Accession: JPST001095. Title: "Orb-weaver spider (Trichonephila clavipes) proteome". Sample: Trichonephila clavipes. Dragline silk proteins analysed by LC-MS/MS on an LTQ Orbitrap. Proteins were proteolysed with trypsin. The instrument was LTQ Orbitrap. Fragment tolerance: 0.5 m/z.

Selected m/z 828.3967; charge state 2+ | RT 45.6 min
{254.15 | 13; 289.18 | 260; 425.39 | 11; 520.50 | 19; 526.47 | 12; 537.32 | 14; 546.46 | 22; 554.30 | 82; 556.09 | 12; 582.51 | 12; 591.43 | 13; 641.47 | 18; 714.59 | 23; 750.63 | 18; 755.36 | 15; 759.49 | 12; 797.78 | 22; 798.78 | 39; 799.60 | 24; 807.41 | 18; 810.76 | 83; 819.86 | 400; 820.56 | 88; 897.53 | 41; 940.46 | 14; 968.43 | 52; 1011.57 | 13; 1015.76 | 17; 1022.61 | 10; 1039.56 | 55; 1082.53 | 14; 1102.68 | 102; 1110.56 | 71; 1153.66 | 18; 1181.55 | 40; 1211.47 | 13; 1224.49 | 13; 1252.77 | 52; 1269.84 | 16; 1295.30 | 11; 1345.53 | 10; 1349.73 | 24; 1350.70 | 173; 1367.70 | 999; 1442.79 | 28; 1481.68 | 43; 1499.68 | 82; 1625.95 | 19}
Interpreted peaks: 289.18 [y3 +GGR]; 546.46 [y6 +AAD]; 1102.68 [y14]; 1442.79 [y18]; 1499.68 [y19 +G]; 554.30 [b6]; 897.53 [b11]; 968.43 [b12 +A]; 1039.56 [b13 +A]; 1110.56 [b14 +A]; 1181.55 [b15 +A]; 1252.77 [b16 +A]; 1367.70 [b17 +D]; 1349.73 [b17-H2O]; 1350.70 [b17-NH3]; 819.86 [precursor-H2O 2+]
ID: RGPGGESGGAAAAAAADGGR - confident, 99%
Modified residues: none
Molecular formula: C64H106N26O26
Theoretical neutral mass: 1654.7772 Da
Share of listed intensity explained: 79%
Backbone bonds with an ion: 10 of 19
Taxon: Trichonephila clavipes
Measured neutral mass: 1654.779 Da